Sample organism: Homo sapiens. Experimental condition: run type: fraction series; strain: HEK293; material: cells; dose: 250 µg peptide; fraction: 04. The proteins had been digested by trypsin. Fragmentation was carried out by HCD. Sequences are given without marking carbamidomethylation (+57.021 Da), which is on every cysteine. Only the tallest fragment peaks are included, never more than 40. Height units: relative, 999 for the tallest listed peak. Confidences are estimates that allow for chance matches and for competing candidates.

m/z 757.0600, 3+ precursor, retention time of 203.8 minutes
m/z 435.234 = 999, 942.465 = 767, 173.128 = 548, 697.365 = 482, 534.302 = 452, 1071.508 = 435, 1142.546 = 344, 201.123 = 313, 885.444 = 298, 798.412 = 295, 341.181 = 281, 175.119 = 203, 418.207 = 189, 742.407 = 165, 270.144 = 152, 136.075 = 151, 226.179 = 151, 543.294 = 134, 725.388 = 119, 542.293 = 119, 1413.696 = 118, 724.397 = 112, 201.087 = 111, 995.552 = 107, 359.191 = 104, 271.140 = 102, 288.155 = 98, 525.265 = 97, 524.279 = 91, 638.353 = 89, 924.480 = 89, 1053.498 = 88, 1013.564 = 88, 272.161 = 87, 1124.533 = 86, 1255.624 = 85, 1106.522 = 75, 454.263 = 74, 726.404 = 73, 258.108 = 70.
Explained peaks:
435.234	y3
942.465	y8
173.128	a2
697.365	y5
534.302	y4
1071.508	y9
1142.546	y10
201.123	b2
885.444	y7
798.412	y6
341.181	b4-H2O
175.119	y1
418.207	y3-NH3
742.407	b8
270.144	b3-H2O
136.075	immonium Y
725.388	b8-NH3
1413.696	y13
724.397	b8-H2O
201.087	AE internal
995.552	b11-H2O
359.191	b4
271.140	GNV internal
288.155	b3
1053.498	y9-H2O
1013.564	b11
272.161	LSA internal
1124.533	y10-H2O
1255.624	y11
454.263	b5-H2O
258.108	AEG internal
Best match: SLSALGNVISALAEGSTYVPYR selected as M+1
Assignment confidence: 90%
PTMs: none | Elemental formula: C101H162N26O33 | Calculated monoisotopic mass: 2267.1798 Da | Matched intensity: 89%